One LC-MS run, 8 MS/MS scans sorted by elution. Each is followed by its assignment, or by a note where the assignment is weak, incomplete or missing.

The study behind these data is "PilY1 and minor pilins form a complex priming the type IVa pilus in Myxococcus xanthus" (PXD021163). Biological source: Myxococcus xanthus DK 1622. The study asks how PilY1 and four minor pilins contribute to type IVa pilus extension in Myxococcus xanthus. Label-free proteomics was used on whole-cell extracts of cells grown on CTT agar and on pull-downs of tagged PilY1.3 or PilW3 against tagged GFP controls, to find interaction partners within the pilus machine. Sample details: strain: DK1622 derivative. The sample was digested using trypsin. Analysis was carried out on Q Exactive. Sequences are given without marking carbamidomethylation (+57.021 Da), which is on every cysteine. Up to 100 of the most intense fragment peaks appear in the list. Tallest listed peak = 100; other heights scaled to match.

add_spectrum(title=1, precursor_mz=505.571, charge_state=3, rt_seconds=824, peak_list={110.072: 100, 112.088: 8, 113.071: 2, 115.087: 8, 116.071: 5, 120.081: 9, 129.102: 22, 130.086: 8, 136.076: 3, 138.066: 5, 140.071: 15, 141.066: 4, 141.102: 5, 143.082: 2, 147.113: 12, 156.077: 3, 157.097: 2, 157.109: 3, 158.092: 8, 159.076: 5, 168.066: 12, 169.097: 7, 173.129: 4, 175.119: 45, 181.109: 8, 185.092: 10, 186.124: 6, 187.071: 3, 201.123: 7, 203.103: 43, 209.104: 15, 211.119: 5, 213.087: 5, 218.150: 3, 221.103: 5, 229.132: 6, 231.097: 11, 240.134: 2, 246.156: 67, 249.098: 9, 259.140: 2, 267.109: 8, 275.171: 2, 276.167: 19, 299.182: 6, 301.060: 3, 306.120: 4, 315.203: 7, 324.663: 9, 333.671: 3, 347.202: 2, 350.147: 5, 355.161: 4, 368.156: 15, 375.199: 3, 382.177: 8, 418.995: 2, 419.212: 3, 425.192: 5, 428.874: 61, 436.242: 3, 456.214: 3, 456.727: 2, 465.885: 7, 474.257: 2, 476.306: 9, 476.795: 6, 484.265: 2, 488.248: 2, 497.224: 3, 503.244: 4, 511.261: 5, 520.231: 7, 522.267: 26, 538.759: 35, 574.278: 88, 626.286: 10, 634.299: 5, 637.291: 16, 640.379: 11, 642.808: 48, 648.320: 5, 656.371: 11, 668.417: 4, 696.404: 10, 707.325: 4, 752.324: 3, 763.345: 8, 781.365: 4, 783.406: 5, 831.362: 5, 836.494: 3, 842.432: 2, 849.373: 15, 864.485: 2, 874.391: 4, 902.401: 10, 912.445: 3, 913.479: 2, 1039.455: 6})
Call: TEHAARPDDFEAR [99%]
Theoretical neutral mass: 1513.6910 Da | Intensity explained: 67% | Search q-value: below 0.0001 | From protein: Long-chain-fatty-acid--CoA ligase (MXAN_2959, Q1D855) | Protein positions: 176-188 | Taxon: Myxococcus xanthus
Fragment ions: 110.072 [Imm-H], 112.088 [Imm-R-NH3], 115.087 [internal AA-CO], 120.081 [Imm-F], 143.082 [internal AA], 157.109 [y1-H2O], 158.092 [y1-NH3], 175.119 [y1], 181.109 [internal HA-CO], 203.103 [a2], 209.104 [internal HA], 213.087 [b2-H2O], 229.132 [y2-NH3], 231.097 [b2], 246.156 [y2], 249.098 [internal EH-H2O], 267.109 [internal EH], 299.182 [internal AAR], 324.663 [b6-H2O++], 333.671 [b6++], 350.147 [b3-H2O], 368.156 [b3], 375.199 [y3], 425.192 [y7++], 428.874 [y11+++], 436.242 [internal HAAR], 497.224 [b9++], 503.244 [y8++], 522.267 [y4], 538.759 [y9++], 574.278 [y10++], 634.299 [y11-NH3++], 637.291 [y5], 642.808 [y11++], 648.320 [b6-H2O], 707.325 [y12++], 752.324 [y6], 831.362 [y7-H2O], 849.373 [y7]

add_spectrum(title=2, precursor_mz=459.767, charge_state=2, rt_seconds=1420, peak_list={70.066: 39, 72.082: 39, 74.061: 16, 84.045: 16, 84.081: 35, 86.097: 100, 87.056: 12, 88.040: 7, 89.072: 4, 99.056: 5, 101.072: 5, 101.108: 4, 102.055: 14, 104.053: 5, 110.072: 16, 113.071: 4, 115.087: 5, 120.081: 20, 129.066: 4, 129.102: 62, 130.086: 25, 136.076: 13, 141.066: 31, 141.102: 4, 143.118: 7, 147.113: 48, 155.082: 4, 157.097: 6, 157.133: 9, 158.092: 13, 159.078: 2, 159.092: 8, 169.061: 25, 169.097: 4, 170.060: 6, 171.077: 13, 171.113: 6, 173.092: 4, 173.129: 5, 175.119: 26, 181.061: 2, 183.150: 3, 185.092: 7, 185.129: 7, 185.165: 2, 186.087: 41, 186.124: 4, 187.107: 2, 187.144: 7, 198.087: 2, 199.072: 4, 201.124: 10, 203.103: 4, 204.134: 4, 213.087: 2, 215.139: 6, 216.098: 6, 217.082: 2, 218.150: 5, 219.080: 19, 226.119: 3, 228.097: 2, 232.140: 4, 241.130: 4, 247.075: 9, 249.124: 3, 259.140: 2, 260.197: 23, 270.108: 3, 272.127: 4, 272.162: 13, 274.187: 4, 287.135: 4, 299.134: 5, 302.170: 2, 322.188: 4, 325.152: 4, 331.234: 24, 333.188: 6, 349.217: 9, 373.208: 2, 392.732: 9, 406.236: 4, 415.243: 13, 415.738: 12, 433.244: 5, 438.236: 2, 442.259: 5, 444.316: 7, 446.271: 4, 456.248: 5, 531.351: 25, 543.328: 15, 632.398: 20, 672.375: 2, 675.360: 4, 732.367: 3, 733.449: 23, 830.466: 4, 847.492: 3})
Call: ANTTSLALK [99%]
Theoretical neutral mass: 917.5182 Da | Intensity explained: 51% | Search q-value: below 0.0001
Fragment ions: 74.061 [Imm-T], 84.081 [Imm-K-NH3], 86.097 [Imm-L/I], 87.056 [Imm-N], 101.108 [Imm-K], 129.102 [y1-H2O], 130.086 [y1-NH3], 147.113 [y1], 158.092 [a2], 169.061 [b2-NH3], 186.087 [b2], 259.140 [a3], 260.197 [y2], 270.108 [b3-NH3], 272.162 [internal SLA], 287.135 [b3], 302.170 [internal TSL], 331.234 [y3], 373.208 [internal TSLA], 415.243 [y8-H2O++], 415.738 [y8-NH3++], 444.316 [y4], 531.351 [y5], 632.398 [y6], 733.449 [y7], 830.466 [y8-NH3], 847.492 [y8]

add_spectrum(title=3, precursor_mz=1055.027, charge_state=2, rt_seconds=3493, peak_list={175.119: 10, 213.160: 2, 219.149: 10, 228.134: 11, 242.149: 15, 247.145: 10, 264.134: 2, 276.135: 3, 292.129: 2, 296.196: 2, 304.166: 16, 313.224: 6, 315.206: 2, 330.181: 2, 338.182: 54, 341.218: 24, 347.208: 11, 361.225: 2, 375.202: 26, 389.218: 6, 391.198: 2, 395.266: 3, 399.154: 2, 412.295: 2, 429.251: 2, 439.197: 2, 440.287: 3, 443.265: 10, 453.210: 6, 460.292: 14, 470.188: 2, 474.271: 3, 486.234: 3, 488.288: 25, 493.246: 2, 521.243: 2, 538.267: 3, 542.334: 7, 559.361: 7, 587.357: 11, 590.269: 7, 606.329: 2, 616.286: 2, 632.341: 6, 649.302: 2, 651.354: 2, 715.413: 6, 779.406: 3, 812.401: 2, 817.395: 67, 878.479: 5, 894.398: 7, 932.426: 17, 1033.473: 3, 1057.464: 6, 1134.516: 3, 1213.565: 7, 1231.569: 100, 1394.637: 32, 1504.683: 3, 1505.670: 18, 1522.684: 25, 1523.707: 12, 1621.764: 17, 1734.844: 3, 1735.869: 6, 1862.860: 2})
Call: FVGALVQYPTTDGAVHDYR [99%]
Theoretical neutral mass: 2108.0327 Da | Intensity explained: 83% | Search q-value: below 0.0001 | From protein: Glycine dehydrogenase (decarboxylating) (gcvP, Q1D7X2) | Protein positions: 212-230 | Taxon: Myxococcus xanthus
Fragment ions: 175.119 [y1], 213.160 [internal LV], 219.149 [a2], 228.134 [internal VQ], 242.149 [internal GAL], 247.145 [b2], 264.134 [internal QY-CO], 292.129 [internal QY], 304.166 [b3], 338.182 [y2], 341.218 [internal LVQ], 347.208 [a4], 375.202 [b4], 391.198 [internal VQY], 453.210 [y3], 460.292 [a5], 488.288 [b5], 559.361 [a6], 587.357 [b6], 590.269 [y4], 616.286 [y11++], 715.413 [b7], 817.395 [y7], 878.479 [b8], 932.426 [y8], 1033.473 [y9], 1134.516 [y10], 1213.565 [y11-H2O], 1231.569 [y11], 1394.637 [y12], 1504.683 [y13-H2O], 1505.670 [y13-NH3], 1522.684 [y13], 1621.764 [y14], 1734.844 [y15]

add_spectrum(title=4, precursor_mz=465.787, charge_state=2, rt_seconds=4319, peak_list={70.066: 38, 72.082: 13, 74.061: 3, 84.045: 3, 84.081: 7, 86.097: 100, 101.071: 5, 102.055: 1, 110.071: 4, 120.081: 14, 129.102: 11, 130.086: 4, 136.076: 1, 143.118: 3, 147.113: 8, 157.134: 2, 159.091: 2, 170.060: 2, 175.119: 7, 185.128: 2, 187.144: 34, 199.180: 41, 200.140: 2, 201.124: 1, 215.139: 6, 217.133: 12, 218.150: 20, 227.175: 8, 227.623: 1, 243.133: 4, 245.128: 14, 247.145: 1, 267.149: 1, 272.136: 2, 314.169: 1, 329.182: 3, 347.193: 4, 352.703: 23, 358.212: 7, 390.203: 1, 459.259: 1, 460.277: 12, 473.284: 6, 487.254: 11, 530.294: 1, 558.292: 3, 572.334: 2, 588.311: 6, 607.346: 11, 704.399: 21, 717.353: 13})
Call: LLPFLEAK [99%]
Theoretical neutral mass: 929.5586 Da | Intensity explained: 77% | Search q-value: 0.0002 | From protein: Glutamate--tRNA ligase (gltX, Q1D8Y1) | Protein positions: 337-344 | Taxon: Myxococcus xanthus
Fragment ions: 70.066 [Imm-P], 84.045 [Imm-E-H2O], 84.081 [Imm-K-NH3], 86.097 [Imm-L/I], 102.055 [Imm-E], 120.081 [Imm-F], 129.102 [y1-H2O], 130.086 [y1-NH3], 147.113 [y1], 199.180 [a2], 200.140 [y2-H2O], 201.124 [y2-NH3], 215.139 [internal LE-CO], 217.133 [internal PF-CO], 218.150 [y2], 227.175 [b2], 243.133 [internal LE], 245.128 [internal PF], 314.169 [internal LEA], 329.182 [y3-H2O], 347.193 [y3], 352.703 [y6++], 358.212 [internal LPF], 390.203 [internal FLE], 460.277 [y4], 487.254 [internal PFLE], 558.292 [internal PFLEA], 607.346 [y5], 704.399 [y6]

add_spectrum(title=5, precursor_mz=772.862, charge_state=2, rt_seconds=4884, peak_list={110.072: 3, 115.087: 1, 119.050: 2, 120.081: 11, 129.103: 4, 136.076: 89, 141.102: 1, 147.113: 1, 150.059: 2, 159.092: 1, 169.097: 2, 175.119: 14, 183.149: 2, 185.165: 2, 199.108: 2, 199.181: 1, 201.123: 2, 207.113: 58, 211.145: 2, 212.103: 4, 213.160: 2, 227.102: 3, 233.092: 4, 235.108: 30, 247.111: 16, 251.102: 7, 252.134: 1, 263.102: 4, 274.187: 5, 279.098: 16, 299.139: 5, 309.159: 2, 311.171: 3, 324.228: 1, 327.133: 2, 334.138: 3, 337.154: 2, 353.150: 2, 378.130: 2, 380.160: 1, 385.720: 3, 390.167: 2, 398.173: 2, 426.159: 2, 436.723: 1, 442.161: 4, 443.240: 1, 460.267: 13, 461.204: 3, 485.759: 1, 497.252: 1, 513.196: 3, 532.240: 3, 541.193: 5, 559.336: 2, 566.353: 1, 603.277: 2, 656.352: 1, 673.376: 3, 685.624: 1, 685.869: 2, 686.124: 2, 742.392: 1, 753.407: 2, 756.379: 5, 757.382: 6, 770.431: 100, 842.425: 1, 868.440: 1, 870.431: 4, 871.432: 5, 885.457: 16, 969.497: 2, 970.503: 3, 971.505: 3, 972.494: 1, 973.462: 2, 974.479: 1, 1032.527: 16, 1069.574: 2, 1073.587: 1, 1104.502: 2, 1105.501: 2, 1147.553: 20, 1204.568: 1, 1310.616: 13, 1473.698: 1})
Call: AYYDFDPNVWVR [99%]
Theoretical neutral mass: 1543.7096 Da | Intensity explained: 78% | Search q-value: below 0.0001 | From protein: Lipoprotein (MXAN_1063, Q1DDE9) | Protein positions: 125-136 | Taxon: Myxococcus xanthus
Fragment ions: 120.081 [Imm-F], 136.076 [Imm-Y], 159.092 [Imm-W], 175.119 [y1], 207.113 [a2], 212.103 [internal PN], 235.108 [b2], 251.102 [internal YD-CO], 263.102 [internal DF], 274.187 [y2], 279.098 [internal YD], 299.139 [internal YY-CO], 311.171 [internal PNV], 327.133 [internal YY], 378.130 [internal DFD], 380.160 [b3-H2O], 385.720 [y6++], 398.173 [b3], 442.161 [internal YYD], 460.267 [y3], 497.252 [internal PNVW], 513.196 [b4], 541.193 [internal YDFD], 559.336 [y4], 656.352 [y5-NH3], 673.376 [y5], 753.407 [y6-NH3], 770.431 [y6], 868.440 [y7-NH3], 885.457 [y7], 1032.527 [y8], 1147.553 [y9], 1310.616 [y10]

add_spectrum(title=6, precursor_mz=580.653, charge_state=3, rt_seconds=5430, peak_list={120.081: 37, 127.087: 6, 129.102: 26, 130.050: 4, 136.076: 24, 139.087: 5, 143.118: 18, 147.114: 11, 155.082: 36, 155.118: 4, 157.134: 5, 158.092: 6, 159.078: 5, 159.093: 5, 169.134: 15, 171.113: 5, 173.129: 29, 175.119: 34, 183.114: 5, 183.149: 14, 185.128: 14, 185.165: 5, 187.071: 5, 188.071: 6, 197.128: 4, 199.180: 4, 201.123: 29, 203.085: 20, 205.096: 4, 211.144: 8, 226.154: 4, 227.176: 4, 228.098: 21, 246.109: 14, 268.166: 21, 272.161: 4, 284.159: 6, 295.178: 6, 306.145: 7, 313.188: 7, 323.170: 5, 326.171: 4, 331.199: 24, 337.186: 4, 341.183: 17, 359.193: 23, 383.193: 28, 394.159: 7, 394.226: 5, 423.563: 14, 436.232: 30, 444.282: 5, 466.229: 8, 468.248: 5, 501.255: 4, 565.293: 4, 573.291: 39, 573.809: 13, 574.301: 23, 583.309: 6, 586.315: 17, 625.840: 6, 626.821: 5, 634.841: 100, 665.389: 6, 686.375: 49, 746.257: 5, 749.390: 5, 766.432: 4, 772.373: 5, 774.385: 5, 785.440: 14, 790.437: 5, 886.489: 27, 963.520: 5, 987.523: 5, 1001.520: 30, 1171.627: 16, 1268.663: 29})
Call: ISTGIPGLDTVLHGGFR [99%]
Theoretical neutral mass: 1738.9366 Da | Intensity explained: 70% | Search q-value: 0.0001 | From protein: non-specific serine/threonine protein kinase (MXAN_6619, Q1CXY6) | Protein positions: 12-28 | Taxon: Myxococcus xanthus
Fragment ions: 120.081 [Imm-F], 127.087 [internal PG-CO], 143.118 [internal GI-CO], 155.082 [internal PG], 158.092 [y1-NH3], 159.078 [internal TG], 171.113 [internal GI], 173.129 [a2], 175.119 [y1], 183.114 [b2-H2O], 183.149 [internal IP-CO], 201.123 [b2], 205.096 [internal GF], 211.144 [internal IP], 228.098 [internal STG-H2O], 246.109 [internal STG], 268.166 [internal GIP], 272.161 [internal TGI], 284.159 [b3-H2O], 331.199 [a4], 341.183 [b4-H2O], 359.193 [b4], 383.193 [internal PGLD], 436.232 [y4], 501.255 [y9++], 573.291 [y5], 583.309 [internal PGLDTV], 586.315 [y11++], 625.840 [y12-H2O++], 634.841 [y12++], 686.375 [y6], 785.440 [y7], 886.489 [y8], 1001.520 [y9], 1171.627 [y11], 1268.663 [y12]

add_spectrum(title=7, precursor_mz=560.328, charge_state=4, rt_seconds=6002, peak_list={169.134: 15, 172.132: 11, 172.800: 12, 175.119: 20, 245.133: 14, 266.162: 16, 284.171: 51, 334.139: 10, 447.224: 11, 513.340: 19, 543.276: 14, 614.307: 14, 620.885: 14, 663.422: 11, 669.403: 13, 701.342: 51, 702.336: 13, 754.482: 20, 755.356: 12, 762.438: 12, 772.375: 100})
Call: KLTAVQLKLMNLIASAMQHK [90%]
Theoretical neutral mass: 2237.2752 Da | Intensity explained: 72% | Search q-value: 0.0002 | From protein: DNA-binding protein (MXAN_7467, Q1CVK2) | Protein positions: 105-124 | Taxon: Myxococcus xanthus
Fragment ions: 245.133 [internal LM], 266.162 [y2-H2O], 284.171 [y2], 513.340 [b5], 543.276 [y4], 614.307 [y5], 620.885 [b11++], 701.342 [y6], 754.482 [b7], 755.356 [y7-NH3], 772.375 [y7]

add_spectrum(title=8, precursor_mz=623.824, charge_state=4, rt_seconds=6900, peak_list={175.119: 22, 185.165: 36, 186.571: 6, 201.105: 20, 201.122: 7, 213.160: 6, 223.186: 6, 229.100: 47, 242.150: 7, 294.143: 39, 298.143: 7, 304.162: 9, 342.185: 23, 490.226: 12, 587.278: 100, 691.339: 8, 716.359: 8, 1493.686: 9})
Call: VLPMLPEALSSHWLSLMPGEER [60%]; anything else [40%]
Fragment ions: 175.119 [y1], 185.165 [a2], 201.105 [internal PM-CO], 201.122 [internal LS], 213.160 [b2], 229.100 [internal PM], 294.143 [y5++], 304.162 [y2], 342.185 [internal LPM], 490.226 [y4], 587.278 [y5]